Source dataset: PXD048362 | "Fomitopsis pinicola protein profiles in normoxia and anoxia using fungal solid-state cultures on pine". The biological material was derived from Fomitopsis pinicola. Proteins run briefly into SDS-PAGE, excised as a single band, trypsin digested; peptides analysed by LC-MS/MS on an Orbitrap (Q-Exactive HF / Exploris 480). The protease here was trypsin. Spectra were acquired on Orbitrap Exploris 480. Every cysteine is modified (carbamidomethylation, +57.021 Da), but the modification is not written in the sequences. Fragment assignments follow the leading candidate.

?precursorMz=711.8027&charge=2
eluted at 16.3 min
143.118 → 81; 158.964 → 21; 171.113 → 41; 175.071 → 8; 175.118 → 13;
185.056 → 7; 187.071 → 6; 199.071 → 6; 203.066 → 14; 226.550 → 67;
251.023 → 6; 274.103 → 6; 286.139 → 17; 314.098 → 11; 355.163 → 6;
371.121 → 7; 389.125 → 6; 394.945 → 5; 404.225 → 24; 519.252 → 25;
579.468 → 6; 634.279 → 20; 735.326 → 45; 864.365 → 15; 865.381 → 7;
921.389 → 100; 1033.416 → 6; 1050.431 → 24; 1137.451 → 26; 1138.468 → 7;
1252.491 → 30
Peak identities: 175.118 -> y_1, 404.225 -> y_4, 519.252 -> y_5, 634.279 -> y_6, 735.326 -> y_7, 864.365 -> y_8, 921.389 -> y_9, 1050.431 -> y_10, 1252.491 -> y_12, 171.113 -> b_2, 286.139 -> b_3, 355.163 -> b_4-H2O, 143.118 -> a_2, 175.071 -> internal DS-CO, 185.056 -> internal DS-H2O, 187.071 -> internal EG, 203.066 -> internal DS, 274.103 -> internal SEG
Best match: GIDSEGETDN[+0.9840]SAAR
Estimated confidence: 0.99
Elemental formula: C54H87N17O28
Monoisotopic mass: 1421.5906 Da
Error: +0.1 ppm
Explained intensity: 73%
Bond coverage: 10 of 13
Protein match: Glucosidase 2 subunit beta (FOMPIDRAFT_1142619, S8EF42)
Neutral mass: 1421.591 Da
Order not fixed by the main ion series: G1-I2, S11-A13